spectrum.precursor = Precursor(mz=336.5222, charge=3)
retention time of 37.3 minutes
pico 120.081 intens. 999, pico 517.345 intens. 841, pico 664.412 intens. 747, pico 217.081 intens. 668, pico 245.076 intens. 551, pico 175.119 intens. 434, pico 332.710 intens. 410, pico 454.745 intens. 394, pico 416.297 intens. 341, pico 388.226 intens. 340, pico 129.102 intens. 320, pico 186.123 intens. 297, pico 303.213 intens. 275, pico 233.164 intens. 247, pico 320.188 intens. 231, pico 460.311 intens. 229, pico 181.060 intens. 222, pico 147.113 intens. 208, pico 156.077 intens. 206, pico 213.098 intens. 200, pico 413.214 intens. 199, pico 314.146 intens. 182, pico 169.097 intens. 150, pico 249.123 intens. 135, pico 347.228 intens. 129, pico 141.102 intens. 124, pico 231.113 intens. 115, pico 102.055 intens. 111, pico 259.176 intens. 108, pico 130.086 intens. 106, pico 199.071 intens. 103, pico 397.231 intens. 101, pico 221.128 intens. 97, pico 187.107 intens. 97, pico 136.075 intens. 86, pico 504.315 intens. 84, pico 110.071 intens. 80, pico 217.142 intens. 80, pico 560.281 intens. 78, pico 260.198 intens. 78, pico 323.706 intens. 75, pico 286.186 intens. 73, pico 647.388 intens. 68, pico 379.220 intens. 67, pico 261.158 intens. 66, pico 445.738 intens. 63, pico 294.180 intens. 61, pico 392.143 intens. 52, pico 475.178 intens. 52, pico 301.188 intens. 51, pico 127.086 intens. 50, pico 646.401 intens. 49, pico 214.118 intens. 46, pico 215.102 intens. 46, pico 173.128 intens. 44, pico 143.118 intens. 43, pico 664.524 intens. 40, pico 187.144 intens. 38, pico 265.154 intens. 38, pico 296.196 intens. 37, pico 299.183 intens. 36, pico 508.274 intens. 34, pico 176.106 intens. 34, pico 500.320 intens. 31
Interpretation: VDEFTIKR
How sure: 0.99
Runners-up: none found
Molecular formula: C45H74N12O14
Calculated mass: 1006.5447 Da
Precursor mass error: +0.0 ppm
Source protein: protein disulfide-isomerase (AXG93_763s1270, A0A176WRD3)
Residues: 348-355
Taxon: Marchantia polymorpha
Assigned peaks: 102.06 imm E; 120.08 imm F; 175.12 y(1); 187.11 a(2); 215.10 b(2); 217.08 internal-DE-CO; 221.13 internal-FT-CO; 231.11 internal-FT-H2O; 245.08 internal-DE; 249.12 internal-FT; 259.18 y(4)^2; 286.19 y(2)-NH3; 303.21 y(2); 323.71 y(5)-H2O^2; 332.71 y(5)^2; 388.23 y(6)-H2O^2; 392.14 internal-DEF; 397.23 y(6)^2; 416.30 y(3); 445.74 y(7)-H2O^2; 454.75 y(7)^2; 500.32 y(4)-NH3; 517.35 y(4); 646.40 y(5)-H2O; 647.39 y(5)-NH3; 664.41 y(5)

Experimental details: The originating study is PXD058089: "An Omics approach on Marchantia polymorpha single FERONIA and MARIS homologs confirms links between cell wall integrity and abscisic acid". This one is from Marchantia polymorpha. Protease: trypsin. Acquisition details: instrument Q Exactive Plus, fragmentation HCD.